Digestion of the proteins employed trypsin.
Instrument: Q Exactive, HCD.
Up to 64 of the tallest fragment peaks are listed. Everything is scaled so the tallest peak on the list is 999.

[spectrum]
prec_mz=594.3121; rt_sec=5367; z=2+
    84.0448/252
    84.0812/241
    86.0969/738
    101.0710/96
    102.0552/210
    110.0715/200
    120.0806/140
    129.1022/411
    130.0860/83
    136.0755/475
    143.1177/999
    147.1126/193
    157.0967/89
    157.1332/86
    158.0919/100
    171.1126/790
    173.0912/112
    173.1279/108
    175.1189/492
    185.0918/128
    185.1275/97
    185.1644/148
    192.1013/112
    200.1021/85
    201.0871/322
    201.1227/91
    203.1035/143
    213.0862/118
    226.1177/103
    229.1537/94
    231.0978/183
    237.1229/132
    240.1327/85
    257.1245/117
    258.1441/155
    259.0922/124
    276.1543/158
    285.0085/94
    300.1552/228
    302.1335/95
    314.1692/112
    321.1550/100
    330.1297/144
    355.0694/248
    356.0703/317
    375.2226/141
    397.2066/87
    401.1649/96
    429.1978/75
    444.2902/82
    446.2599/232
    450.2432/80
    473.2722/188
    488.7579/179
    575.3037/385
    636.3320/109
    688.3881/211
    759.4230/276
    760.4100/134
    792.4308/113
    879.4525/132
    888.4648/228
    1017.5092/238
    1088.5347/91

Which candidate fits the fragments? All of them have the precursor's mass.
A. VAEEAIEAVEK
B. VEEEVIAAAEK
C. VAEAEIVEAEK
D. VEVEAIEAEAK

A

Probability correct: 0.99
Peak assignments: 147.11 is y1, 276.15 is y2, 375.22 is y3, 446.26 is y4, 575.30 is y5, 688.39 is y6, 759.42 is y7, 888.46 is y8, 1017.51 is y9, 171.11 is b2, 300.16 is b3, 429.20 is b4, 129.10 is y1-H2O, 130.09 is y1-NH3, 258.14 is y2-H2O, 143.12 is a2, 157.13 is int AI-CO, 173.09 is int AE-CO, 185.13 is int AI, 201.09 is int AE, 231.10 is int EE-CO, 259.09 is int EE, 314.17 is int EAI, 330.13 is int AEE, 401.16 is int AEEA, 84.04 is imm E-H2O, 84.08 is imm K-NH3, 86.10 is imm L/I, 102.06 is imm E